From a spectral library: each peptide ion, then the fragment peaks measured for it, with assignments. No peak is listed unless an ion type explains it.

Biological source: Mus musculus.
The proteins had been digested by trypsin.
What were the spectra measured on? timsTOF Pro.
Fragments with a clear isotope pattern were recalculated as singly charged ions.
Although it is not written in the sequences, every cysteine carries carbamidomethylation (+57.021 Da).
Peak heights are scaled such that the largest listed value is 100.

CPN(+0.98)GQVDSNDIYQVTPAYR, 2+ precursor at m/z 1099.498
373.112[1] b3
430.131[1] b4
489.246[1] y4-17
506.268[9] y4
541.172[3] b5-17
558.196[5] b5
607.313[9] y5
657.262[2] b6
706.379[4] y6
772.295[4] b7
913.455[2] y16^2+
997.505[1] y8
1019.487[1] y18^2+
1088.399[3] b10
1090.992[4] precursor-17^2+
1110.616[2] y9
1426.699[1] y12
2197.980[100] precursor
Probability: 95%

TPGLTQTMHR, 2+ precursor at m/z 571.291
256.125[8] b3
341.219[3] a4
369.207[3] b4
387.189[7] y6^2+
443.214[6] y3
452.247[4] b5-18
472.241[5] y8^2+
497.266[7] internal-PGLTQ
527.242[8] y4-17
544.259[41] y4
580.309[5] b6-18
654.311[4] y5-18
655.301[10] y5-17
672.324[35] y5
756.340[6] y6-17
773.369[85] y6
886.454[24] y7
925.465[7] y8-18
926.463[16] y8-17
943.477[100] y8
1023.512[9] y9-17
1040.526[65] y9
Probability: 99%

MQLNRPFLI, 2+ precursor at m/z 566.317
243.076[1] b2-17
260.102[6] b2
358.213[3] internal-PFL
384.234[5] internal-LNR
489.302[5] y4
512.291[2] internal-QLNR
615.336[3] a5
626.305[3] b5-17
643.332[11] b5
645.407[9] y5
740.384[6] b6
759.449[49] y6
855.502[4] y7-17
859.458[21] a7
870.439[5] b7-17
872.535[100] y7
887.455[21] b7
972.540[5] a8
983.565[24] y8-17
1000.534[3] b8
1000.593[28] y8
Probability: 99%